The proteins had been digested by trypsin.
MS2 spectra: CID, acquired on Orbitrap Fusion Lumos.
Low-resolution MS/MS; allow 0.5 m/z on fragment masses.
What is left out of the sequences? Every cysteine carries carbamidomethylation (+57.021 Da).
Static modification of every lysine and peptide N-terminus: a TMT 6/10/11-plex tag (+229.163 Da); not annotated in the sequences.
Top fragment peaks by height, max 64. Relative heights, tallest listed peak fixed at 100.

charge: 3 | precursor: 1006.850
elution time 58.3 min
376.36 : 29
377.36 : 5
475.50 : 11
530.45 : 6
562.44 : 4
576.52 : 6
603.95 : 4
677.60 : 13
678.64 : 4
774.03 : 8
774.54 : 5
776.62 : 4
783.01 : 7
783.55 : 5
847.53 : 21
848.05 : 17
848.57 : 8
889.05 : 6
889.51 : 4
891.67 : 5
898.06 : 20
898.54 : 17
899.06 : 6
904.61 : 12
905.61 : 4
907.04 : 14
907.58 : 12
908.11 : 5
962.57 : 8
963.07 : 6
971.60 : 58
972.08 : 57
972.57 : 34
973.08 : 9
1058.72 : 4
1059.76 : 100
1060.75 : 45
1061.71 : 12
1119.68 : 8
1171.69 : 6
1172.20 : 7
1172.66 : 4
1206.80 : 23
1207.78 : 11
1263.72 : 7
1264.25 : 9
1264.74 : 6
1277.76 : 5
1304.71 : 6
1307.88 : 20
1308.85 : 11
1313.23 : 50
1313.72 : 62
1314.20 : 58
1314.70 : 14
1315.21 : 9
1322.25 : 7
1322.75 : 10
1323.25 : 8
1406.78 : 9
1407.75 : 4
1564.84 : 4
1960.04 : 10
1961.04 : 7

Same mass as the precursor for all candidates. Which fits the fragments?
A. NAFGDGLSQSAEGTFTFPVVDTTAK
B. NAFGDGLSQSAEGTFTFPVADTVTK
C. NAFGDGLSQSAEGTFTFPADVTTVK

C: NAFGDGLSQSAEGTFTFPADVTTVK. How many b and y ions match? 15 for A, 17 for B and 20 for C.

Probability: 99%
Peak labels: 376.36 -> y1, 475.50 -> y2, 576.52 -> y3, 677.60 -> y4, 776.62 -> y5, 891.67 -> y6, 962.57 -> y7, 1059.76 -> y8, 530.45 -> y8^2+, 1206.80 -> y9, 1307.88 -> y10, 562.44 -> b3, 904.61 -> b7, 1119.68 -> b9, 1277.76 -> b11, 1406.78 -> b12, 1564.84 -> b14, 783.01 -> b14^2+, 1960.04 -> b17, 1171.69 -> b21^2+, 1322.25 -> b24^2+, 774.03 -> b14-H2O^2+, 847.53 -> b15-H2O^2+, 971.60 -> b17-H2O^2+, 1263.72 -> b23-H2O^2+, 1313.23 -> b24-H2O^2+, 898.06 -> b16-H2O^2+ or y15-H2O^2+, 907.04 -> b16^2+ or y15^2+, 377.36 -> y1 13C, 678.64 -> y4 13C, 905.61 -> b7 13C, 1060.75 -> y8 13C, 1207.78 -> y9 13C, 1308.85 -> y10 13C, 1407.75 -> b12 13C, 1961.04 -> b17 13C